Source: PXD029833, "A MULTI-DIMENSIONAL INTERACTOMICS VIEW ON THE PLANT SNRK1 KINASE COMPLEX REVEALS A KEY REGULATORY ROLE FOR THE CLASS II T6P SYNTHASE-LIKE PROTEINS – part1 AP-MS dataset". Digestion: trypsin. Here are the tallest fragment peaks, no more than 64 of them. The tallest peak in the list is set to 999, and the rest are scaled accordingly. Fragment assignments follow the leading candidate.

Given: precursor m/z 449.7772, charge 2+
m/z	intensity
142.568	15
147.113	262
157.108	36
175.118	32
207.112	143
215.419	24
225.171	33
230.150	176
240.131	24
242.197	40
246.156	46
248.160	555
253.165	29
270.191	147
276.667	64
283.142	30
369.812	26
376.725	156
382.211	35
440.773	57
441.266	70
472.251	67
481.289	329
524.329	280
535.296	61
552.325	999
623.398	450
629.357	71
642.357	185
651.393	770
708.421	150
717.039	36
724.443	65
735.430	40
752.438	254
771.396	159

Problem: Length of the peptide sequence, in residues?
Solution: 8 amino acid residues.

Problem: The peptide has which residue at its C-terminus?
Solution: Lysine (K)

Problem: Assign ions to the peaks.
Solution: b5 at 552.325; b6 at 651.393; y2 at 248.160; a6 at 623.398; b4 at 481.289; a5 at 524.329; y1 at 147.113; b7 at 752.438; y2-H2O at 230.150; b7(2+) at 376.725; b2 at 270.191; y6 at 629.357; prec-NH3(2+) at 441.266; y7-H2O at 724.443; b5(2+) at 276.667; b5-NH3 at 535.296; prec-H2O(2+) at 440.773; a2 at 242.197; internal PNA at 283.142; b2-NH3 at 253.165

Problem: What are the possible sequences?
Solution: RIPNAVTK - 0.98

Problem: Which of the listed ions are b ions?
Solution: b2, b4, b5, b6 and b7.

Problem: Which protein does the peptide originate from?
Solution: Probable alpha,alpha-trehalose-phosphate synthase [UDP-forming] 11 (TPS11, Q9ZV48), residues 25 to 32; the same sequence is also encoded elsewhere (other genes: 3).